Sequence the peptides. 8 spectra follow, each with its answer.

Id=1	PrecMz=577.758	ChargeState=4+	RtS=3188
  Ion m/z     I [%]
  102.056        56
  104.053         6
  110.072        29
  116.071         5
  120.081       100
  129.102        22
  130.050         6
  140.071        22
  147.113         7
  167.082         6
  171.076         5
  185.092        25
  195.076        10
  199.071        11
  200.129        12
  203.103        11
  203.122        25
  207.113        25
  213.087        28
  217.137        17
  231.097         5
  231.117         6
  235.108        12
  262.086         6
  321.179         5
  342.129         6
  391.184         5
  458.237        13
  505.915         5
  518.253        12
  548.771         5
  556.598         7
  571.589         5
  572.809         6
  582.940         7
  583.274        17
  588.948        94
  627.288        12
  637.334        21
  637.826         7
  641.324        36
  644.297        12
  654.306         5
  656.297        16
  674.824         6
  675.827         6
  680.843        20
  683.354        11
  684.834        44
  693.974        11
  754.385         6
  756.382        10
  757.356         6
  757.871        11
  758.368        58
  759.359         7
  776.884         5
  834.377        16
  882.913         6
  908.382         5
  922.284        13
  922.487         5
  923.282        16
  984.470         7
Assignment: (pyro)-QTESDPDADRTTLNHADHSSK (near certain)
Mods: cyclisation to pyroglutamate on the N-terminus
Protein: EH domain-binding protein 1 (EHBP1, Q8NDI1)
Precursor neutral mass: 2307.003 Da
Annotation:
- 147.113: y(1)
- 321.179: y(3)
- 458.237: y(4)
- 644.297: y(6)
- 391.184: y(7) 2+
- 776.884: y(14) 2+
- 518.253: y(14) 3+
- 834.377: y(15) 2+
- 556.598: y(15) 3+
- 882.913: y(16) 2+
- 588.948: y(16) 3+
- 627.288: y(17) 3+
- 656.297: y(18) 3+
- 213.087: b(2)
- 342.129: b(3)
- 129.102: y(1)-H2O
- 195.076: b(2)-H2O
- 185.092: a(2)
- 102.056: imm. E
- 110.072: imm. H

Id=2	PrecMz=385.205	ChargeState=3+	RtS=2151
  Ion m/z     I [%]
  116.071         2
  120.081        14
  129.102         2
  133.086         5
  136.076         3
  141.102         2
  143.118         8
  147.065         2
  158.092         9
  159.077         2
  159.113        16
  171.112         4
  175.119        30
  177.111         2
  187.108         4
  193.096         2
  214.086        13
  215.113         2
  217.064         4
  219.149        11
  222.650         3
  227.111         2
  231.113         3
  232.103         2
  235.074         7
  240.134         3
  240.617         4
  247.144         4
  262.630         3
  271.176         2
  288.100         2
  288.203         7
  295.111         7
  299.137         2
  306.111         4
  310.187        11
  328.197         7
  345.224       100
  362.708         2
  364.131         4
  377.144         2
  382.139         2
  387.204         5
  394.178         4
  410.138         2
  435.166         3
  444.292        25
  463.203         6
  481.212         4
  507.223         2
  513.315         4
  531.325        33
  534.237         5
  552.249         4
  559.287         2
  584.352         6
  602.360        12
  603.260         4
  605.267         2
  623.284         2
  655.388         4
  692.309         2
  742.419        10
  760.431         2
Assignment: VFM(ox)SAASVGIR (near certain)
Mods: oxidation on M3
Protein: Zinc finger and BTB domain-containing protein 46 (ZBTB46, Q86UZ6)
Precursor neutral mass: 1152.593 Da
Annotation:
- 175.119: y(1)
- 288.203: y(2)
- 345.224: y(3)
- 444.292: y(4)
- 222.650: y(4) 2+
- 531.325: y(5)
- 602.360: y(6)
- 760.431: y(8)
- 247.144: b(2)
- 394.178: b(3)
- 481.212: b(4)
- 552.249: b(5)
- 623.284: b(6)
- 158.092: y(1)-NH3
- 271.176: y(2)-NH3
- 328.197: y(3)-NH3
- 513.315: y(5)-H2O
- 584.352: y(6)-H2O
- 655.388: y(7)-H2O
- 742.419: y(8)-H2O
- 463.203: b(4)-H2O
- 534.237: b(5)-H2O
- 559.287: b(6)-CH4SO
- 692.309: b(7)-H2O
- 219.149: a(2)
- 143.118: internal-GI-CO
- 159.077: internal-SA
- 159.113: internal-SV-CO
- 171.112: internal-GI
- 187.108: internal-SV
- 217.064: internal-M(ox)S-H2O
- 235.074: internal-M(ox)S
- 288.100: internal-M(ox)SA-H2O
- 295.111: internal-FM(ox)
- 306.111: internal-M(ox)SA
- 120.081: imm. F

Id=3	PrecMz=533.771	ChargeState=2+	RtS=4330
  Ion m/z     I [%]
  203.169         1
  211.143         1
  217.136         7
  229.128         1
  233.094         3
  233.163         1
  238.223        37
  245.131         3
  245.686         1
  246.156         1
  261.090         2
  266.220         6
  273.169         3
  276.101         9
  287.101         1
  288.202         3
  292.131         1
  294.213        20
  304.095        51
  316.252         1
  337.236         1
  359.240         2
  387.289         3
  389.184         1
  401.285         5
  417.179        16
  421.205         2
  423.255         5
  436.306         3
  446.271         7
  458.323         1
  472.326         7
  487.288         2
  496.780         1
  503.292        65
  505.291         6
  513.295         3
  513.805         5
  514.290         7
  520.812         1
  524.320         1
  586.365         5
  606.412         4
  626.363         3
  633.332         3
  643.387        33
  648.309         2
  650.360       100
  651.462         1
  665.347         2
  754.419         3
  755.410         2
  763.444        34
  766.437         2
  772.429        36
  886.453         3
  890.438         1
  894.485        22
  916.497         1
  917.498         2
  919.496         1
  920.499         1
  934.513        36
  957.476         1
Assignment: (carb)-EMLFGSLAR (near certain)
Mods: carbamylation on the N-terminus
Protein: Nardilysin (NRDC, O43847)
Precursor neutral mass: 1065.527 Da
Annotation:
- 246.156: y(2)
- 359.240: y(3)
- 446.271: y(4)
- 503.292: y(5)
- 650.360: y(6)
- 763.444: y(7)
- 894.485: y(8)
- 304.095: b(2)
- 417.179: b(3)
- 229.128: y(2)-NH3
- 633.332: y(6)-NH3
- 276.101: a(2)
- 389.184: a(3)
- 217.136: internal-ML-CO
- 245.131: internal-ML
- 292.131: internal-FGS

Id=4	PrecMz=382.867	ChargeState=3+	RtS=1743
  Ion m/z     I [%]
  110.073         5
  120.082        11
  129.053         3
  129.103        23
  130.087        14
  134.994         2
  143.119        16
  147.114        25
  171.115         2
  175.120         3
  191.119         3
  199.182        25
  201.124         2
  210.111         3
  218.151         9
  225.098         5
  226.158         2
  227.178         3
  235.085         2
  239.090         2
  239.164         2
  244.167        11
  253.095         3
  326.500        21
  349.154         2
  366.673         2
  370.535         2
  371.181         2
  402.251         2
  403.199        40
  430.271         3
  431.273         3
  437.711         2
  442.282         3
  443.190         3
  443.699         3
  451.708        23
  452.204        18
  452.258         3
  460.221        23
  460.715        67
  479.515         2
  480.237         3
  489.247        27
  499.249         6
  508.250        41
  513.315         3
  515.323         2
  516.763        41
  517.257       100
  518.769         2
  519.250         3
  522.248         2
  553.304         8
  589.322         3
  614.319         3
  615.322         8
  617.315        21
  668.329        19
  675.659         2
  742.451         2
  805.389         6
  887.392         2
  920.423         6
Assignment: ILN(deam)HDTSFAK (near certain)
Mods: deamidation on N3
Protein: Serine/threonine-protein kinase Nek2 (NEK2, P51955)
Precursor neutral mass: 1145.579 Da
Annotation:
- 147.114: y(1)
- 218.151: y(2)
- 452.258: y(4)
- 553.304: y(5)
- 668.329: y(6)
- 805.389: y(7)
- 403.199: y(7) 2+
- 920.423: y(8)
- 460.715: y(8) 2+
- 517.257: y(9) 2+
- 227.178: b(2)
- 129.103: y(1)-H2O
- 130.087: y(1)-NH3
- 201.124: y(2)-NH3
- 451.708: y(8)-H2O 2+
- 452.204: y(8)-NH3 2+
- 508.250: y(9)-H2O 2+
- 199.182: a(2)
- 253.095: internal-N(deam)H
- 110.073: imm. H
- 120.082: imm. F

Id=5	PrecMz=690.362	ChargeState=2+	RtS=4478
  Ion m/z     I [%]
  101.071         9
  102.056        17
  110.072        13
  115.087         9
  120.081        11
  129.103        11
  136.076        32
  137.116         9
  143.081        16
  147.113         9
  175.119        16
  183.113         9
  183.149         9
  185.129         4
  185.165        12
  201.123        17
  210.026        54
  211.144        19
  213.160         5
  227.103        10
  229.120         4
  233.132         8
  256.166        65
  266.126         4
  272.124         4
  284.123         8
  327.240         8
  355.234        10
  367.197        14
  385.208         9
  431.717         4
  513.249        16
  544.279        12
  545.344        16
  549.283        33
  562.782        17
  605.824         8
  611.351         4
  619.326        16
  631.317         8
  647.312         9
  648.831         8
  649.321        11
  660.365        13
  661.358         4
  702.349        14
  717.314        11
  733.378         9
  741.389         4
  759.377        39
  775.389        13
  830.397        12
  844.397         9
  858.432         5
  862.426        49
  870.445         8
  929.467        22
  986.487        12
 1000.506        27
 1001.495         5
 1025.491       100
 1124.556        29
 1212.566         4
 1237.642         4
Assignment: AALVYSDDKLER (near certain)
Mods: none
Protein: Atrial natriuretic peptide receptor 3 (NPR3, P17342)
Precursor neutral mass: 1378.709 Da
Annotation:
- 175.119: y(1)
- 545.344: y(4)
- 660.365: y(5)
- 775.389: y(6)
- 862.426: y(7)
- 431.717: y(7) 2+
- 1025.491: y(8)
- 513.249: y(8) 2+
- 1124.556: y(9)
- 562.782: y(9) 2+
- 1237.642: y(10)
- 619.326: y(10) 2+
- 143.081: b(2)
- 256.166: b(3)
- 355.234: b(4)
- 702.349: b(7)-H2O
- 115.087: a(2)
- 327.240: a(4)
- 185.129: internal-AL
- 185.165: internal-LV-CO
- 213.160: internal-LV
- 102.056: imm. E
- 136.076: imm. Y

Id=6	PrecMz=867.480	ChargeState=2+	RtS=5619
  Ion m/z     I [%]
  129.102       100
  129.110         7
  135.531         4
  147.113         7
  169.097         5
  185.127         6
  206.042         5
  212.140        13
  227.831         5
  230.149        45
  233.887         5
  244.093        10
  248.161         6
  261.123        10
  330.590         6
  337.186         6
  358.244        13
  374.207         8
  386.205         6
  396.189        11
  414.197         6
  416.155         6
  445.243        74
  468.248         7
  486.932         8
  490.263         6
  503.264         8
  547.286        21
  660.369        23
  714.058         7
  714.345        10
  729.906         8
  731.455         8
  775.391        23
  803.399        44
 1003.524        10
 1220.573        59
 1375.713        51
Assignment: KTKPYIQVDIGGGQTK at M+1 (very likely)
Mods: none
Protein: Endoplasmic reticulum chaperone BiP (HSPA5, P11021)
Precursor neutral mass: 1732.945 Da (M+1 peak)
Annotation:
- 147.113: y(1)
- 248.161: y(2)
- 490.263: y(5)
- 547.286: y(6)
- 660.369: y(7)
- 775.391: y(8)
- 1375.713: y(13)
- 230.149: b(2)
- 358.244: b(3)
- 731.455: b(6)
- 129.102: y(1)-H2O
- 212.140: b(2)-H2O
- 374.207: internal-PYI

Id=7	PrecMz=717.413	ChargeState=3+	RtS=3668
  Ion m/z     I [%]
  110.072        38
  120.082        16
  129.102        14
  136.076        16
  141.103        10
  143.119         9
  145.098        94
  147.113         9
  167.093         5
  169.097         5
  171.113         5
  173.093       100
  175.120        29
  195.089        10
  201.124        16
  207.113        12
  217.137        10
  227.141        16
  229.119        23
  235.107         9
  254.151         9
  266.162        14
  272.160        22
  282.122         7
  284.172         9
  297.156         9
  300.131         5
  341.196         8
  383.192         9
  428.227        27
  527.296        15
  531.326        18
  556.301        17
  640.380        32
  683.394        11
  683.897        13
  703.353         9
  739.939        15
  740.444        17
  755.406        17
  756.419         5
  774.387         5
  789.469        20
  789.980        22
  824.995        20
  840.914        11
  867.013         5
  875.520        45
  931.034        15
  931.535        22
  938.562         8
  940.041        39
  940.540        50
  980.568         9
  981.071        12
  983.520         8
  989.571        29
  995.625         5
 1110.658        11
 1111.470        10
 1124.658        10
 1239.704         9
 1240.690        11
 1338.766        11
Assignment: TAVETAVLLLRIDDIVSGHK (near certain)
Mods: none
Protein: T-complex protein 1 subunit gamma (CCT3, P49368)
Precursor neutral mass: 2149.217 Da
Annotation:
- 147.113: y(1)
- 284.172: y(2)
- 341.196: y(3)
- 428.227: y(4)
- 527.296: y(5)
- 640.380: y(6)
- 755.406: y(7)
- 983.520: y(9)
- 683.394: y(12) 2+
- 739.939: y(13) 2+
- 789.469: y(14) 2+
- 824.995: y(15) 2+
- 875.520: y(16) 2+
- 940.041: y(17) 2+
- 989.571: y(18) 2+
- 173.093: b(2)
- 272.160: b(3)
- 129.102: y(1)-H2O
- 266.162: y(2)-H2O
- 867.013: y(16)-NH3 2+
- 931.034: y(17)-H2O 2+
- 931.535: y(17)-NH3 2+
- 980.568: y(18)-H2O 2+
- 981.071: y(18)-NH3 2+
- 254.151: b(3)-H2O
- 383.192: b(4)-H2O
- 145.098: a(2)
- 143.119: internal-AV-CO
- 167.093: internal-GH-CO
- 171.113: internal-AV
- 195.089: internal-GH
- 201.124: internal-VE-CO
- 229.119: internal-VE
- 282.122: internal-SGH
- 110.072: imm. H
- 683.897: y(12) 2+ 13C
- 740.444: y(13) 2+ 13C
- 940.540: y(17) 2+ 13C

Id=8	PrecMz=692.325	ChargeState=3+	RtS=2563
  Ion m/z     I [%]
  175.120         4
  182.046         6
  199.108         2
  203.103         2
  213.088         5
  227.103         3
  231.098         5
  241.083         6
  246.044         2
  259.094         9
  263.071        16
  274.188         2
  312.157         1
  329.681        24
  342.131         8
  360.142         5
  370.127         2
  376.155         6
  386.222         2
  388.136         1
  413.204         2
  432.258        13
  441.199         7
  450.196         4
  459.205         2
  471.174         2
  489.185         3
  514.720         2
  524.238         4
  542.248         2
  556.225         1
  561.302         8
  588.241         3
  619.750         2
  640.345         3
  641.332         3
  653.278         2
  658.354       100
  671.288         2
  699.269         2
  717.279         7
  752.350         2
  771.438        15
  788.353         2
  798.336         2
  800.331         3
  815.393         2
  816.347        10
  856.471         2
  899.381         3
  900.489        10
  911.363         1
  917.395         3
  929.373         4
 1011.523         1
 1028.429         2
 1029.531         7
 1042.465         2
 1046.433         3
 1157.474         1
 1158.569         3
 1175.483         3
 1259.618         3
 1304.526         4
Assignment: DM(ox)LPDEVTEEELPEGTVR (near certain)
Mods: oxidation on M2
Protein: Glycosyl-phosphatidylinositol-anchored molecule-like protein (GML, Q99445)
Precursor neutral mass: 2073.953 Da
Annotation:
- 175.120: y(1)
- 274.188: y(2)
- 432.258: y(4)
- 561.302: y(5)
- 658.354: y(6)
- 329.681: y(6) 2+
- 771.438: y(7)
- 386.222: y(7) 2+
- 900.489: y(8)
- 1029.531: y(9)
- 1158.569: y(10)
- 1259.618: y(11)
- 263.071: b(2)
- 376.155: b(3)
- 588.241: b(5)
- 717.279: b(6)
- 816.347: b(7)
- 917.395: b(8)
- 1046.433: b(9)
- 1175.483: b(10)
- 1304.526: b(11)
- 640.345: y(6)-H2O
- 641.332: y(6)-NH3
- 1011.523: y(9)-H2O
- 312.157: b(3)-CH4SO
- 524.238: b(5)-CH4SO
- 653.278: b(6)-CH4SO
- 699.269: b(6)-H2O
- 752.350: b(7)-CH4SO
- 798.336: b(7)-H2O
- 899.381: b(8)-H2O
- 1028.429: b(9)-H2O
- 1157.474: b(10)-H2O
- 788.353: a(7)
- 199.108: internal-PE-CO
- 203.103: internal-TE-CO
- 213.088: internal-PD
- 227.103: internal-PE
- 231.098: internal-TE
- 241.083: internal-EE-H2O
- 259.094: internal-EE
- 342.131: internal-PDE
- 360.142: internal-TEE
- 370.127: internal-EEE-H2O
- 388.136: internal-EEE
- 441.199: internal-PDEV
- 489.185: internal-TEEE
- 542.248: internal-PDEVT
- 671.288: internal-PDEVTE

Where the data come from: The sample is from Homo sapiens. The enzyme used for digestion was trypsin. For these spectra the fragmentation method was HCD.